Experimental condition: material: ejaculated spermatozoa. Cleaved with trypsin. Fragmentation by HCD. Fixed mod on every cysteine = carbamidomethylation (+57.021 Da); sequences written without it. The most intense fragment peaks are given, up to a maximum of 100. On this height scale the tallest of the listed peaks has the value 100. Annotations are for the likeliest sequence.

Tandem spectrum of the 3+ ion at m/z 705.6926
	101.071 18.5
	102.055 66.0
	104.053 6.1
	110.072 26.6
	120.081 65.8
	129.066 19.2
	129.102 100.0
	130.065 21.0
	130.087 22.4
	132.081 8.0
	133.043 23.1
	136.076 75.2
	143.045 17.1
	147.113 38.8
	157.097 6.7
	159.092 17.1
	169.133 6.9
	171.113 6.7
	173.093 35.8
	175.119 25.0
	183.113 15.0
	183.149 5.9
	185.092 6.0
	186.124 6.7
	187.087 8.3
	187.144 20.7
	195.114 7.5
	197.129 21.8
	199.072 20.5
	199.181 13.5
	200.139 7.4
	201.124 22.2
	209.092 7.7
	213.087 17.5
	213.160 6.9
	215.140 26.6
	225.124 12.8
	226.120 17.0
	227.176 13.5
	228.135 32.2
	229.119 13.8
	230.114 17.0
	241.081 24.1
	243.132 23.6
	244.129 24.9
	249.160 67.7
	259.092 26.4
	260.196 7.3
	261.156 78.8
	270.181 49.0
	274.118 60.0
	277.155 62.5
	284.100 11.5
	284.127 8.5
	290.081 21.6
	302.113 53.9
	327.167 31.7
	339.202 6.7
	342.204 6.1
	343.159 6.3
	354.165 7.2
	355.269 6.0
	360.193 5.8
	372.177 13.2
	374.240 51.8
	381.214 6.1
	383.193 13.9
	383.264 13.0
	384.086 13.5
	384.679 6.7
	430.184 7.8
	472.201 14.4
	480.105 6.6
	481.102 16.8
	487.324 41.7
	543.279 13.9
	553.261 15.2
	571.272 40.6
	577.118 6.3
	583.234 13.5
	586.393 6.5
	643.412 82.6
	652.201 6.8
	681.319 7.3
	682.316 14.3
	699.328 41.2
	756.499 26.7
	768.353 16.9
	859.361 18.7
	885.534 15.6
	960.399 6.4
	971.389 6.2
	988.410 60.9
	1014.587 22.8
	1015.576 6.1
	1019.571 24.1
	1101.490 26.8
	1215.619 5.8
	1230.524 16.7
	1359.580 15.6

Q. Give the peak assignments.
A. 101.071 immonium Q; 102.055 immonium E; 129.102 y1-H2O; 130.087 y1-NH3; 133.043 immonium C(cam); 147.113 y1; 171.113 b1; 200.139 a2; 228.135 b2; 244.129 y2-NH3; 261.156 y2; 270.181 int(LGV); 343.159 b3; 354.165 int(EIE-H2O); 372.177 int(EIE); 374.240 y3; 383.264 int(LGVI); 430.184 b7++; 472.201 b4; 487.324 y4; 543.279 a5; 553.261 b5-H2O; 571.272 b5; 586.393 y5; 643.412 y6; 681.319 b6-H2O; 699.328 b6; 756.499 y7; 859.361 b7; 885.534 y8; 988.410 b8; 1014.587 y9; 1101.490 b9; 1230.524 b10; 1359.580 b11

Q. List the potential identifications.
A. (+42.01)-KGDEVQCEIEELGVIINK
Certainty: 99%

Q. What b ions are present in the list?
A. b1, b2, b3, b4, b5, b6, b7, b8, b9, b10 and b11.

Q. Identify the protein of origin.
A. Oxaloacetate tautomerase FAHD2B, mitochondrial (FAHD2B, Q6P2I3), residues 295 to 312 (shared; other genes: 1).

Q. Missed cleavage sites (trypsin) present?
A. 1 altogether: after K1.